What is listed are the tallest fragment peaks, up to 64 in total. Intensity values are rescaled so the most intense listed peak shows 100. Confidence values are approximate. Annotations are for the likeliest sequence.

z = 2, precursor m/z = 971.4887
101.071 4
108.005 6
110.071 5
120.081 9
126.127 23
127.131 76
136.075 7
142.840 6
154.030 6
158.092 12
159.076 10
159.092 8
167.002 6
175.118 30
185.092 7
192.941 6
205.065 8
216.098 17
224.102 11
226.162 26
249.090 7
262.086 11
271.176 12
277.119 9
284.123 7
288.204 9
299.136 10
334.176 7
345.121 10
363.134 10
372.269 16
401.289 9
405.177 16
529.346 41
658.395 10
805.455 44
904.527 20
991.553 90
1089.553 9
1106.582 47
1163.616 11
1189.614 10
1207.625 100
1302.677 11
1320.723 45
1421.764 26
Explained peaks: 175.118 = y1 +R, 288.204 = y2 +L, 401.289 = y3 +L, 529.346 = y4 +Q, 658.395 = y5 +E, 805.455 = y6 +F, 904.527 = y7 +V, 991.553 = y8 +S, 1106.582 = y9 +D, 1207.625 = y10 +T, 1320.723 = y11 +L, 1421.764 = y12 +T, 159.076 = b2 +AS, 158.092 = y1-NH3, 271.176 = y2-NH3, 1089.553 = y9-NH3, 1189.614 = y10-H2O, 299.136 = b4-H2O, 205.065 = internal GM[Oxidation], 216.098 = internal TGG, 249.090 = internal M[Oxidation]T, 262.086 = internal GGM[Oxidation], 277.119 = internal FE, 334.176 = internal SVF, 363.134 = internal TGGM[Oxidation], 405.177 = internal FEQ, 101.071 = immonium Q, 120.081 = immonium F
Ranking:
- ASTGGM[Oxidation]TLTDSVFEQLLR - 90%
Modified residues: oxidation on M6 | Elemental formula: C82H136N22O30S | Monoisotopic mass: 1940.9513 Da | Cleavages seen: 13 of 17 | Protein's organism: Actinosynnema pretiosum | Neutral mass: 1940.963 Da

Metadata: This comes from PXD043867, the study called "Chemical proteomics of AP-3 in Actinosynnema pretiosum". This sample is of Actinosynnema pretiosum origin. Proteolytic enzyme: trypsin. Fragmentation by HCD; spectra measured on Orbitrap Fusion Lumos.